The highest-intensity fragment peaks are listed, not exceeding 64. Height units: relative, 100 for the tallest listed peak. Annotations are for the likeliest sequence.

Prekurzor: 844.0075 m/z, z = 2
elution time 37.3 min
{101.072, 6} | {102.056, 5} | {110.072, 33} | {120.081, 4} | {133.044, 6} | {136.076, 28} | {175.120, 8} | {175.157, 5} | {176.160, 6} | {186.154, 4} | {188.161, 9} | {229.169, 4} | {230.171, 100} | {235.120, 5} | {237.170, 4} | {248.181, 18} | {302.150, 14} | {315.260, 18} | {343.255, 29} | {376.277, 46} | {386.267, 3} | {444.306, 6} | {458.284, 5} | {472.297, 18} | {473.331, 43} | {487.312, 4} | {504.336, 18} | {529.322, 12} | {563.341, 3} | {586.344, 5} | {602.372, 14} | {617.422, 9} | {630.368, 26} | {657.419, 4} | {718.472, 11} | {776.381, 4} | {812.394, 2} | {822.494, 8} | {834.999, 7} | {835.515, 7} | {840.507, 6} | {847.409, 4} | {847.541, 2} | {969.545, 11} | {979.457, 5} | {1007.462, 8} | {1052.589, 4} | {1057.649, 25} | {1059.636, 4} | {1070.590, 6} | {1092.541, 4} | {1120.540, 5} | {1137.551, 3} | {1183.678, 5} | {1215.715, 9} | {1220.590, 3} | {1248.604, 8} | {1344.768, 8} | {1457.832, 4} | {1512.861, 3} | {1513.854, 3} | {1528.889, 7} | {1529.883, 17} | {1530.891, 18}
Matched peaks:
y1 +K[+229.1629]	376.277
y2 +Q	504.336
y3 +I	617.422
y4 +T	718.472
y7 +PLE	1057.649
y9 +GT	1215.715
y10 +E	1344.768
b1 +[+229.1629]-I	343.255
b2 +E	472.297
b3 +G	529.322
b4 +T	630.368
b6 +PL	840.507
b7 +E	969.545
b8 +T	1070.590
b9 +I	1183.678
y2-NH3	487.312
b6-H2O	822.494
b8-H2O	1052.589
a1	315.260
a2	444.306
a4	602.372
p-H2O^2	834.999
Q immonium	101.072
E immonium	102.056
tag ion	230.171
Match: [+229.1629]-IEGTPLETIQK[+229.1629]
How sure: firm, 99%
Modified residues: a TMT 6/10/11-plex tag on the N-terminus and a TMT 6/10/11-plex tag on K11 | Molecular formula: C70[13C]8H133N15[15N]2O23 | Calculated monoisotopic mass: 1685.9969 Da | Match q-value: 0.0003 | From protein: NADH dehydrogenase [ubiquinone] 1 beta subcomplex subunit 3 (NDUFB3, O43676) | Neutral mass: 1686.000 Da | Order not shown by the fragments: P5-L6

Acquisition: Species: Homo sapiens. Quantitative proteomics comparing synovial tissue from rheumatoid arthritis and osteoarthritis patients undergoing joint replacement. Patient samples were pooled into three groups per disease, TMT-labelled, combined into one multiplex and fractionated by high pH reversed phase; each run is one fraction of the mixed sample. Conditions of this sample: run type: fraction series; material: synovial tissue; mixed groups: rheumatoid arthritis pools and osteoarthritis pools; extract: high pH reversed-phase peptide fraction. Cleavage enzyme: trypsin. The instrument in this experiment was Q Exactive; ions were fragmented by HCD.